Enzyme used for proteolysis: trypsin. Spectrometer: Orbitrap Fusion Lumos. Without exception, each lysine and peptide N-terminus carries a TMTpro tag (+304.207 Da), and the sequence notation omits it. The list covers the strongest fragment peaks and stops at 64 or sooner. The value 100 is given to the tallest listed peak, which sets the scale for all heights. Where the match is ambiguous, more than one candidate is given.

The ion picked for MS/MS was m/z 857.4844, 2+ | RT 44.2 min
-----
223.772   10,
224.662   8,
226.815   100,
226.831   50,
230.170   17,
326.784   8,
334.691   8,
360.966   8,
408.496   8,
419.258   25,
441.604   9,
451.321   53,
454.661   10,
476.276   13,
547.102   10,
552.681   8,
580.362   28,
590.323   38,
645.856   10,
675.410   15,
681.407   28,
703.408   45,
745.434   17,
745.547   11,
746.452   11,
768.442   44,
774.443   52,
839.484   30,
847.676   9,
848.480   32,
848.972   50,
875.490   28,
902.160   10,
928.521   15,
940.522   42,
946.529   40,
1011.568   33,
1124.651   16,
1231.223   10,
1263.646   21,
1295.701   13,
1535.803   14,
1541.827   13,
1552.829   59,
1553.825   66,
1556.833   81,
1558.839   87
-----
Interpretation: NGNLATASTEK
Estimated probability: 0.99
Other contenders: none close
Modifications: only the fixed ones
Calculated mass: 1712.9554 Da
Explained intensity: 51%
Measured neutral mass: 1712.954 Da
Order taken from the database: none
Peak annotations: y1 (451.321), y2 (580.362), y3 (681.407), y4 (768.442), y5 (839.484), y6 (940.522), y7 (1011.568), y8 (1124.651), y10 (1295.701), b1 (419.258), b2 (476.276), b3 (590.323), b4 (703.408), b5 (774.443), b6 (875.490), b7 (946.529), b10 (1263.646), b7-H2O (928.521), a4 (675.410), a5 (746.452), parent-H2O(2+) (848.480), parent-NH3(2+) (848.972)